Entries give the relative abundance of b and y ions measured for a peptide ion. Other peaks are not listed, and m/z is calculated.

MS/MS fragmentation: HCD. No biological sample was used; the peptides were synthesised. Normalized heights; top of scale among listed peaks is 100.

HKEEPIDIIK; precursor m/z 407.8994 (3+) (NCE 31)
147.113 -> 100 y1;
187.144 -> 14 y3 2+;
260.197 -> 40 y2;
262.627 -> 6 b4 2+;
266.161 -> 8 b2;
311.153 -> 40 b5 2+;
349.726 -> 26 y6 2+;
367.695 -> 18 b6 2+;
373.281 -> 12 y3;
395.204 -> 5 b3;
425.209 -> 16 b7 2+;
481.751 -> 16 b8 2+;
488.308 -> 68 y4;
601.392 -> 18 y5;
698.445 -> 23 y6;
849.410 -> 14 b7;
962.494 -> 6 b8

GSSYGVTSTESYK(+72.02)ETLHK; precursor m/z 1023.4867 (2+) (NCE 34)
232.093 -> 7 b3;
284.172 -> 38 y2;
397.256 -> 15 y3;
452.178 -> 9 b5;
498.303 -> 27 y4;
627.346 -> 28 y5;
827.462 -> 29 y6;
990.525 -> 15 y7;
1077.557 -> 47 y8;
1206.600 -> 27 y9;
1307.648 -> 35 y10;
1394.680 -> 53 y11;
1495.728 -> 100 y12;
1594.796 -> 13 y13;
1651.817 -> 26 y14

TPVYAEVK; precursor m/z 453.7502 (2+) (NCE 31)
147.113 -> 44 y1;
199.108 -> 26 b2;
246.181 -> 40 y2;
298.176 -> 33 b3;
354.700 -> 1 y6 2+;
375.224 -> 5 y3;
403.226 -> 85 y7 2+;
446.261 -> 31 y4;
461.239 -> 6 b4;
532.277 -> 7 b5;
609.324 -> 100 y5;
661.319 -> 7 b6;
708.393 -> 50 y6;
760.388 -> 1 b7;
805.445 -> 17 y7

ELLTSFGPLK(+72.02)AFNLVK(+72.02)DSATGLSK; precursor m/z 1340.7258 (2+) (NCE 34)
147.113 -> 8 y1;
234.145 -> 27 y2;
243.134 -> 65 b2;
347.229 -> 25 y3;
404.250 -> 46 y4;
457.266 -> 14 b4;
505.298 -> 46 y5;
576.335 -> 19 y6;
663.367 -> 74 y7;
778.394 -> 47 y8;
978.510 -> 96 y9;
1077.579 -> 31 y10;
1190.663 -> 17 y11;
1304.706 -> 44 y12;
1451.774 -> 53 y13;
1522.811 -> 100 y14;
1722.927 -> 15 y15;
1933.064 -> 18 y17;
1990.086 -> 28 y18

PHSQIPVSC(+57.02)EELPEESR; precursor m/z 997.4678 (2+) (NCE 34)
175.119 -> 10 y1;
235.119 -> 67 b2;
262.151 -> 10 y2;
322.151 -> 7 b3;
391.194 -> 5 y3;
450.210 -> 30 b4;
520.236 -> 1 y4;
563.294 -> 21 b5;
617.289 -> 14 y5;
660.346 -> 1 b6;
716.325 -> 1 y12 2+;
730.373 -> 9 y6;
759.415 -> 1 b7;
859.416 -> 4 y7;
948.941 -> 1 y16 2+;
988.458 -> 4 y8;
1148.489 -> 4 y9;
1235.521 -> 11 y10;
1264.563 -> 1 b11;
1334.589 -> 3 y11;
1377.647 -> 1 b12;
1431.642 -> 100 y12;
1544.726 -> 8 y13;
1672.785 -> 4 y14;
1759.817 -> 13 y15

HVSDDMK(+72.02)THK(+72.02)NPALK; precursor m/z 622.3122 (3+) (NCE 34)
147.113 -> 50 y1;
237.135 -> 92 b2;
260.197 -> 36 y2;
324.167 -> 3 b3;
331.234 -> 7 y3;
428.287 -> 36 y4;
439.194 -> 8 b4;
440.256 -> 9 y7 2+;
443.192 -> 2 b7 2+;
490.780 -> 5 y8 2+;
542.330 -> 15 y5;
554.221 -> 18 b5;
562.245 -> 5 b9 2+;
590.838 -> 5 y9 2+;
656.358 -> 10 y10 2+;
662.304 -> 16 b10 2+;
685.261 -> 10 b6;
713.872 -> 8 y11 2+;
719.325 -> 100 b11 2+;
742.446 -> 22 y6;
767.851 -> 12 b12 2+;
771.385 -> 6 y12 2+;
803.370 -> 21 b13 2+;
814.901 -> 54 y13 2+;
859.912 -> 2 b14 2+;
864.435 -> 23 y14 2+;
879.505 -> 25 y7;
885.377 -> 11 b7;
980.552 -> 36 y8;
986.425 -> 8 b8;
1123.484 -> 3 b9;
1180.668 -> 11 y9;
1311.709 -> 2 y10;
1323.600 -> 2 b10;
1437.643 -> 3 b11

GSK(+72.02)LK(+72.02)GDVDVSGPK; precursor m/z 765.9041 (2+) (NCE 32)
145.061 -> 1 b2;
147.113 -> 7 y1;
244.166 -> 10 y2;
301.187 -> 20 y3;
345.177 -> 78 b3;
388.219 -> 23 y4;
437.219 -> 1 y9 2+;
458.261 -> 27 b4;
487.287 -> 19 y5;
537.277 -> 5 y10 2+;
572.298 -> 1 b10 2+;
593.819 -> 2 y11 2+;
602.314 -> 8 y6;
658.377 -> 5 b5;
693.877 -> 13 y12 2+;
701.383 -> 24 y7;
715.398 -> 1 b6;
816.410 -> 8 y8;
830.425 -> 3 b7;
873.431 -> 100 y9;
1073.547 -> 76 y10;
1143.589 -> 1 b10;
1186.631 -> 36 y11

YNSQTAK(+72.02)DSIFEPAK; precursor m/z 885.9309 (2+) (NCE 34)
147.113 -> 28 y1;
218.150 -> 17 y2;
278.114 -> 42 b2;
315.203 -> 100 y3;
365.146 -> 14 b3;
444.245 -> 16 y4;
591.314 -> 22 y5;
704.398 -> 7 y6;
791.430 -> 24 y7;
906.457 -> 38 y8;
1106.573 -> 27 y9;
1177.610 -> 32 y10;
1278.658 -> 34 y11;
1406.716 -> 6 y12;
1493.748 -> 12 y13

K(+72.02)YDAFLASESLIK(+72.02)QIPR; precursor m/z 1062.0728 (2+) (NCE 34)
175.119 -> 20 y1;
272.172 -> 36 y2;
364.187 -> 22 b2;
385.256 -> 12 y3;
479.214 -> 57 b3;
513.314 -> 16 y4;
550.251 -> 17 b4;
697.319 -> 5 b5;
713.430 -> 28 y5;
810.403 -> 4 b6;
826.515 -> 15 y6;
881.440 -> 3 b7;
939.599 -> 11 y7;
1026.631 -> 36 y8;
1155.673 -> 18 y9;
1242.705 -> 76 y10;
1313.742 -> 100 y11;
1426.826 -> 65 y12;
1573.895 -> 34 y13;
1644.932 -> 12 y14;
1759.959 -> 14 y15

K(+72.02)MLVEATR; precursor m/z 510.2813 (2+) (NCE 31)
175.119 -> 11 y1;
276.167 -> 3 y2;
332.164 -> 28 b2;
344.703 -> 1 y6 2+;
347.204 -> 12 y3;
445.248 -> 23 b3;
476.246 -> 27 y4;
544.316 -> 2 b4;
575.315 -> 41 y5;
688.399 -> 100 y6;
819.439 -> 34 y7;
845.444 -> 1 b7

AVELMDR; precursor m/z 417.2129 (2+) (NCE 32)
171.113 -> 50 b2;
175.119 -> 28 y1;
267.639 -> 1 y4 2+;
290.146 -> 10 y2;
300.155 -> 8 b3;
332.160 -> 1 y5 2+;
413.239 -> 1 b4;
421.186 -> 21 y3;
534.270 -> 42 y4;
544.280 -> 1 b5;
663.313 -> 100 y5;
762.381 -> 4 y6

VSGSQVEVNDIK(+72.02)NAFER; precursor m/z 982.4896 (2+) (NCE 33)
175.119 -> 98 y1;
451.230 -> 21 y3;
459.220 -> 78 b5;
636.310 -> 17 y5;
687.331 -> 21 b7;
836.426 -> 43 y6;
949.510 -> 33 y7;
1064.537 -> 29 y8;
1178.580 -> 100 y9;
1277.648 -> 67 y10;
1406.691 -> 99 y11;
1505.759 -> 43 y12